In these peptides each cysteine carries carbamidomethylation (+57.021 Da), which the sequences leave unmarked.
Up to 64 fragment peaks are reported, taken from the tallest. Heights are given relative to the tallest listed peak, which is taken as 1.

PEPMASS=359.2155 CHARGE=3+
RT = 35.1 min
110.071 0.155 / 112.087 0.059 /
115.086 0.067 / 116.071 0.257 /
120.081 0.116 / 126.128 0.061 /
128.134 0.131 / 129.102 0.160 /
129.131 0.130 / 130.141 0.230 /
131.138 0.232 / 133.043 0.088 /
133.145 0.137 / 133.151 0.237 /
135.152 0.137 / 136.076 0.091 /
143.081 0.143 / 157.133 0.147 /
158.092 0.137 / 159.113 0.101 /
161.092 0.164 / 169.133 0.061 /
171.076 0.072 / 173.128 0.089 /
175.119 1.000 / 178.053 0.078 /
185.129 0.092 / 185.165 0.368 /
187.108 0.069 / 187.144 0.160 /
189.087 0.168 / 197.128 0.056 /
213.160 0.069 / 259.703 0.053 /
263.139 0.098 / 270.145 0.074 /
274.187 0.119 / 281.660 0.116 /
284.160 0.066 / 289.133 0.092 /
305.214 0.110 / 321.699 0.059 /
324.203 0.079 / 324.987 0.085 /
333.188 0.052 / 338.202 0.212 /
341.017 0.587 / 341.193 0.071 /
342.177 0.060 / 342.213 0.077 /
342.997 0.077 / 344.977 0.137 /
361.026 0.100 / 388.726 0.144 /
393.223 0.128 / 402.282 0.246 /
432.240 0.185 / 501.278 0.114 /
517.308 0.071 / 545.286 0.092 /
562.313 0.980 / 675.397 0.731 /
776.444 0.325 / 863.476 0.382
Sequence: IVSTLCKVR
Certainty: near certain, 99%
Modified residues: only the fixed ones | Formula: C46H86N14O13S | Mass error: +2.5 ppm | Bonds covered: 7 of 8 | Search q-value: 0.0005 | Organism: Mus musculus | Order not fixed by the main ion series: I1-V2
Annotation: 112.087 Imm-R-NH3; 133.043 Imm-C(cam); 158.092 y1-NH3+; 159.113 internal VS-CO; 161.092 internal ST-CO; 171.076 internal ST-H2O; 175.119 y1+; 185.165 a2+; 187.108 internal VS; 189.087 internal ST; 213.160 b2+; 274.187 y2+; 281.660 y4++; 289.133 internal CK; 338.202 y5++; 388.726 y6++; 402.282 y3+; 432.240 y7++; 545.286 y4-NH3+; 562.313 y4+; 675.397 y5+; 776.444 y6+; 863.476 y7+

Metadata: The study's record names Acyrthosiphon pisum and Mus musculus. Recorded for this sample: material: tissue membrane protein fraction (pooled TMT mix of six tissues); tmt channels: kidney, heart, brain, liver, brown adipose tissue, white adipose tissue (2 replicates each), tissue mixture; extract: SDC-ACE enriched de-palmitoylated peptides; method: TMTpro labelling, high pH RP fractionation, Orbitrap Exploris 480, HCD; fraction: high pH fraction 03. The proteins were cleaved with trypsin. The fragmentation method was HCD.